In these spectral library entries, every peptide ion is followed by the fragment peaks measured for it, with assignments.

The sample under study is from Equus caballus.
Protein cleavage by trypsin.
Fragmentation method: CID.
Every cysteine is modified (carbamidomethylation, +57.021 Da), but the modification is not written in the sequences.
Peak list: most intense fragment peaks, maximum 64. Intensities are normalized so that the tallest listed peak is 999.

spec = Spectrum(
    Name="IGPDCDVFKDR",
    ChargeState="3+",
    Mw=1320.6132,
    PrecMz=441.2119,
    peaks={70.065: (181, "immonium P"), 86.096: (999, "immonium L/I"), 87.106: 14, 87.290: 29, 139.048: 59, 143.117: (55, "a2"), 171.111: (134, "b2"), 202.106: 194, 202.146: 12, 217.286: 31, 242.140: 20, 258.181: 13, 262.201: 38, 270.107: (26, "int GPD"), 276.063: (131, "int DC"), 299.278: 17, 333.794: 26, 334.729: 54, 361.256: 43, 381.190: 91, 384.508: (102, "y9^3"), 390.298: 40, 392.236: 65, 399.169: 143, 403.524: 187, 403.967: 19, 418.239: (19, "y3"), 423.267: 19, 454.690: 28, 518.730: (60, "y8-H2O^2"), 527.737: (29, "y8^2"), 530.754: 23, 546.225: 73, 565.317: (111, "y4"), 576.263: (355, "y9^2"), 576.389: 28, 577.711: 20, 604.768: (328, "y10^2"), 615.404: 17, 618.267: 87, 644.221: 37, 757.308: (26, "b7"), 842.500: 49, 1067.268: 15}
)
Posterior probability: 95%